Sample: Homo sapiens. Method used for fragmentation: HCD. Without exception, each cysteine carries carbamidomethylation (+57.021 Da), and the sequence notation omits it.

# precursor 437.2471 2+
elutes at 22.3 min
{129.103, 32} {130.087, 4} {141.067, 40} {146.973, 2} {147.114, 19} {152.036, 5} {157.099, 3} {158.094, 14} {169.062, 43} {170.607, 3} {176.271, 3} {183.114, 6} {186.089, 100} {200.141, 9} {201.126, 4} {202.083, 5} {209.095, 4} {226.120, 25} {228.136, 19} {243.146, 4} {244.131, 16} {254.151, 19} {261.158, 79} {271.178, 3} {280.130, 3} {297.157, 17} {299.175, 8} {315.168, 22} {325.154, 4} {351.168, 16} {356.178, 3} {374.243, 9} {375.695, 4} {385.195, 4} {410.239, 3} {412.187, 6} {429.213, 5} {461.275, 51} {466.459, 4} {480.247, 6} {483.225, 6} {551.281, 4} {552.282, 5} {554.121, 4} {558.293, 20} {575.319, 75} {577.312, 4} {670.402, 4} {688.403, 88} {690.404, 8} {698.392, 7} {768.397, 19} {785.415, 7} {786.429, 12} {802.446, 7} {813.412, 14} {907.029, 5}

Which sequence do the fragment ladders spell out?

The precursor at m/z 437.2471, charge 2+, has a neutral mass of 872.480 Da.

y series, C-terminal residue first, counted from water plus a proton (19.018):
y1 147.114: +128.096 = K
y2 261.158: +114.044 = N
y3 374.243: +113.085 = L/I
y4 461.275: +87.032 = S
y5 575.319: +114.044 = N
y6 688.403: +113.084 = L/I
y7 802.446: +114.043 = N
Delta (MH+ - last y): 71.04 = A

b ions in order from the N-terminus, measured from a proton (1.007):
b2 186.089: +185.082 = a gap that may be A + N, or G + Q (this step gives no order)
b3 299.175: +113.086 = L/I

The peptide ANLNSINK is the match, with a theoretical mass of 872.472 Da. The ladders do not distinguish L from I.

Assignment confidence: almost certain
Fragment matches:
- y1-H2O, 129.10
- y1-NH3, 130.09
- y1, 147.11
- a2, 158.09
- b2-NH3, 169.06
- int(SI-H2O), 183.11
- b2, 186.09
- int(NL-CO), 200.14
- int(SI), 201.13
- int(NS), 202.08
- int(NL), 228.14
- y2-H2O, 243.15
- y2-NH3, 244.13
- y2, 261.16
- a3, 271.18
- int(LNS-H2O), 297.16
- b3, 299.18
- int(LNS), 315.17
- y3, 374.24
- int(NLNS), 429.21
- y4, 461.28
- b5-NH3, 483.23
- y5-NH3, 558.29
- y5, 575.32
- y6, 688.40
- y7-NH3, 785.42
- y7, 802.45